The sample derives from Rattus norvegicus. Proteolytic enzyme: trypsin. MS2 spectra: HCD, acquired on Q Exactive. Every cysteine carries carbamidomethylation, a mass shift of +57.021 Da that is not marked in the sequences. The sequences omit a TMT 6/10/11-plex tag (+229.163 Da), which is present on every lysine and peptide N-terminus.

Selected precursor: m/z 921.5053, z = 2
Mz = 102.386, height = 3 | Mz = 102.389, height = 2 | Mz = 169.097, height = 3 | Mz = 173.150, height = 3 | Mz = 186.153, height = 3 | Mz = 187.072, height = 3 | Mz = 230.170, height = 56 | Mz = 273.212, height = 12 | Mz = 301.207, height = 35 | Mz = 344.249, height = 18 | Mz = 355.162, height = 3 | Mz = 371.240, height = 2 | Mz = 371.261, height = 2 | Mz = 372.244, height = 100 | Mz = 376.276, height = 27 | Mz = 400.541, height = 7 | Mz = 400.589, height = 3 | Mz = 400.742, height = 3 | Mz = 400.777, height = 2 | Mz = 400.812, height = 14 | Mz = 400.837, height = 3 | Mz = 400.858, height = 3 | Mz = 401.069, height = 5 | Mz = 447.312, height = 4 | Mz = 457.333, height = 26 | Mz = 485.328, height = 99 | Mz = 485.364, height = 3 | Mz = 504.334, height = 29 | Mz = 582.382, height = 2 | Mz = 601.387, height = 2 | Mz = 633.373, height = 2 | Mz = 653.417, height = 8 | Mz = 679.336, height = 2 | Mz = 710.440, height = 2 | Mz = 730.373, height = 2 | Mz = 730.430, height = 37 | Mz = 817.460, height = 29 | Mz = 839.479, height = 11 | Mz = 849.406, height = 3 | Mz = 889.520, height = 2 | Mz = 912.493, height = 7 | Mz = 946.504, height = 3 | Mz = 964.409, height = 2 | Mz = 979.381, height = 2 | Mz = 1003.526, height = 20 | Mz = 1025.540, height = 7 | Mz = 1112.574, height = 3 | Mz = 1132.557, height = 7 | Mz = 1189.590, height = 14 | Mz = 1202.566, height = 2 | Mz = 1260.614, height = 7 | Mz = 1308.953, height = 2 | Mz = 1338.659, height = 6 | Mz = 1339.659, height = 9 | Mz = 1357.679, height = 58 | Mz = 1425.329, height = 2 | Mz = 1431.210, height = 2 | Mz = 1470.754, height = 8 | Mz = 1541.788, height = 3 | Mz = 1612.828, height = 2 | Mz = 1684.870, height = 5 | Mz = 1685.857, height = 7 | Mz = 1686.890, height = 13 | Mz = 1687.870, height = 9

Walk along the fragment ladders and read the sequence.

Neutral precursor mass: 1840.996 Da, from m/z 921.5053 at charge 2+.

Starting from water plus a proton (19.018), the y series reads from the C-terminus:
y1 376.276: +357.258 = K(+229.16)
y2 447.312: +71.036 = A
y3 504.334: +57.022 = G
y4 633.373: +129.039 = E
y5 730.430: +97.057 = P
y6 817.460: +87.030 = S
y7 946.504: +129.044 = E
y8 1003.526: +57.022 = G
y9 1132.557: +129.031 = E
y10 1189.590: +57.033 = G
y11 1260.614: +71.024 = A
y12 1357.679: +97.065 = P
y13 1470.754: +113.075 = L/I
y14 1541.788: +71.034 = A
What remains between the final y ion and the whole peptide (MH+)? 300.22 = A with the terminal +229.16

The b ions, taken from the N-terminus, build up from a proton (1.007):
b1 301.207: +300.200 = A with the terminal +229.16
b2 372.244: +71.037 = A
b3 485.328: +113.084 = L/I
b4 582.382: +97.054 = P
b5 653.417: +71.035 = A
b6 710.440: +57.023 = G
b7 839.479: +129.039 = E
b ion 1025.540: +186.061 = possibly W, or A + D, or E + G (order not shown)
b ion 1112.574: +87.034 = S
b ion 1338.659: +226.085 = possibly E + P (order not shown)
Between the last b ion and the whole peptide (MH+ - H2O): 485.33 = possibly K(+229.16) + Q (order not shown)

Answer: the peptide is AALPAGEGESPEGAK, with calculated mass 1840.994 Da. Caveat: nothing in these steps tells L from I.

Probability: 99%
Peaks accounted for: internal PA = 169.097, internal GE = 187.072, cleaved tag = 230.170, a1 = 273.212, b1 = 301.207, a2 = 344.249, internal PAGE = 355.162, b2 = 372.244, y1 = 376.276, y2 = 447.312, a3 = 457.333, b3 = 485.328, y3 = 504.334, b4 = 582.382, y4 = 633.373, b5 = 653.417, y12^2+ = 679.336, b6 = 710.440, y5 = 730.430, y6 = 817.460, b7 = 839.479, precursor-H2O^2+ = 912.493, y7 = 946.504, y8 = 1003.526, b9 = 1025.540, b10 = 1112.574, y9 = 1132.557, y10 = 1189.590, y11 = 1260.614, b12 = 1338.659, y12-H2O = 1339.659, y12 = 1357.679, y13 = 1470.754, y14 = 1541.788